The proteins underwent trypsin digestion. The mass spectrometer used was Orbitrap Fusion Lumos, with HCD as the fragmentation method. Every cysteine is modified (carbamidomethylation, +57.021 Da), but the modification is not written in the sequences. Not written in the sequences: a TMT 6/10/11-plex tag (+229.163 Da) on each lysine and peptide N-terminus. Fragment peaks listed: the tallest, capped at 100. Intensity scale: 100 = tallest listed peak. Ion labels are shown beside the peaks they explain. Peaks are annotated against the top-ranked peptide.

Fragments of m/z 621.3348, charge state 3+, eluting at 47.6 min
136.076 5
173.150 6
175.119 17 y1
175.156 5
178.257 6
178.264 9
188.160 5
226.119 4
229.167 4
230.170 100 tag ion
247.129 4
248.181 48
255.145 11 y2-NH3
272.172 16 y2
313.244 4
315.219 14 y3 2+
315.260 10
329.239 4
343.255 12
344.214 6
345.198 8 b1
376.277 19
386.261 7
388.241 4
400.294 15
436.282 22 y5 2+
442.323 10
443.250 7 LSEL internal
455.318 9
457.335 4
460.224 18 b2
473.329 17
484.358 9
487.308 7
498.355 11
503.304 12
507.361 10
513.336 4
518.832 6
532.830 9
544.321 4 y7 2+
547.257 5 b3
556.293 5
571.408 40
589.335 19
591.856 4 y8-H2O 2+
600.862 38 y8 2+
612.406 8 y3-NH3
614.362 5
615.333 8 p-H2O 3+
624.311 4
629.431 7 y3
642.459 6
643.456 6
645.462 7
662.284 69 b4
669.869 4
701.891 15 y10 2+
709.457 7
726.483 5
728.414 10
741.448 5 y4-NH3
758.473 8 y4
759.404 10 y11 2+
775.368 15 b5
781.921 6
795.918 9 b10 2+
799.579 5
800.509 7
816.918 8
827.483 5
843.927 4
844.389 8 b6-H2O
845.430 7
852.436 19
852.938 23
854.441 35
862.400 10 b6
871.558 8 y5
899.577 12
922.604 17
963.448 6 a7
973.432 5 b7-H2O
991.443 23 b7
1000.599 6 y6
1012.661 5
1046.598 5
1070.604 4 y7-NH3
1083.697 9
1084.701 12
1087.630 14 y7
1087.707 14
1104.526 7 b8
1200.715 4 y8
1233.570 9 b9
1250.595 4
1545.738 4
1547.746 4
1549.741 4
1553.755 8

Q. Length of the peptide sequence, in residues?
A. Residue count: 12.

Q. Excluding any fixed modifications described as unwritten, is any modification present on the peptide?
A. No modification to report.

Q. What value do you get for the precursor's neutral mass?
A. A neutral mass of 1860.983 Da follows from (m/z − 1.00728) × 3.

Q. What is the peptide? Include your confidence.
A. DDSDLSELEKPR (99%)

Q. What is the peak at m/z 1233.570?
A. The ion at m/z 1233.570 is b9, corresponding to the first 9 residues (DDSDLSELE), charge 1+.